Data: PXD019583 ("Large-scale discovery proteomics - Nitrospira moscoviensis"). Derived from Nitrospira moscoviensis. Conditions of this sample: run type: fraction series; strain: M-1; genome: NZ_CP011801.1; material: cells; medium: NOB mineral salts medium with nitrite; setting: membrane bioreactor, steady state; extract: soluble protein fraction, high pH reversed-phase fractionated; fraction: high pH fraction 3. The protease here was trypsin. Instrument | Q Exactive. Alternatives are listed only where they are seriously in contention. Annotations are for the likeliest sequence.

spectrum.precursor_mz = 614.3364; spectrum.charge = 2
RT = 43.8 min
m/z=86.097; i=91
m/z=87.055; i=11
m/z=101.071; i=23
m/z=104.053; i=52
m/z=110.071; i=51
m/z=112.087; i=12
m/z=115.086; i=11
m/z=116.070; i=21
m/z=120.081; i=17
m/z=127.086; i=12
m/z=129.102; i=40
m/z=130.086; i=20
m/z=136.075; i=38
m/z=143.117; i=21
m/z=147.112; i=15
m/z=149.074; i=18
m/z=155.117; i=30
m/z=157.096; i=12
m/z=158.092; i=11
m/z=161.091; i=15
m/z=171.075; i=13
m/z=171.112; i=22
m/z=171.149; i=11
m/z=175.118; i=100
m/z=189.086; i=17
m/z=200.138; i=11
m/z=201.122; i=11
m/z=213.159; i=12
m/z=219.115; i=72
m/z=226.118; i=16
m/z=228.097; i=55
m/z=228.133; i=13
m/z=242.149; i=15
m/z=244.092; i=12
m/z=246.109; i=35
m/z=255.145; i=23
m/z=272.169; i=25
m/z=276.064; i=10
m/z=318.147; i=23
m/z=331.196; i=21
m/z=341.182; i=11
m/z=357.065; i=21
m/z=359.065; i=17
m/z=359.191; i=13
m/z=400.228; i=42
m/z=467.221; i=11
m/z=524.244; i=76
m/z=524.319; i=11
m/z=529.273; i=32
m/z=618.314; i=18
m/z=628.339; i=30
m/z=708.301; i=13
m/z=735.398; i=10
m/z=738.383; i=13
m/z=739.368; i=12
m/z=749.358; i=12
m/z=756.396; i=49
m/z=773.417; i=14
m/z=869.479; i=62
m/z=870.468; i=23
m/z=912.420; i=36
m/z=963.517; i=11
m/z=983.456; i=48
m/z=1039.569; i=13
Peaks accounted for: y1 +R at 175.118, y2 +P at 272.169, y4 +GA at 400.228, y5 +E at 529.273, y6 +V at 628.339, y7 +Q at 756.396, y8 +L at 869.479, b2 +ST at 189.086, b3 +G at 246.109, b4 +L at 359.191, y1-NH3 at 158.092, y2-NH3 at 255.145, y7-H2O at 738.383, y7-NH3 at 739.368, b2-H2O at 171.075, b3-H2O at 228.097, b4-H2O at 341.182, a2 at 161.091, a4 at 331.196, int. GL-CO at 143.117, int. GL at 171.112, int. QV-CO at 200.138, int. GAP at 226.118, int. QV at 228.133, int. LQ at 242.149, L/I immonium at 86.097, Q immonium at 101.071, R-NH3 immonium at 112.087
Top candidate: STGLLQVEGAPR
Certainty: 99%
Elemental formula: C52H90N16O18; Calculated monoisotopic mass: 1226.6619 Da; Precursor error: -3.0 ppm; Bonds covered: 9 of 11; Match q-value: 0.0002; Protein: NADH-quinone oxidoreductase (nuoG, A0A0K2G7Z6); Protein positions: 795-806; Organism: Nitrospira moscoviensis; Stretches of unproven order: S1-T2, G9-A10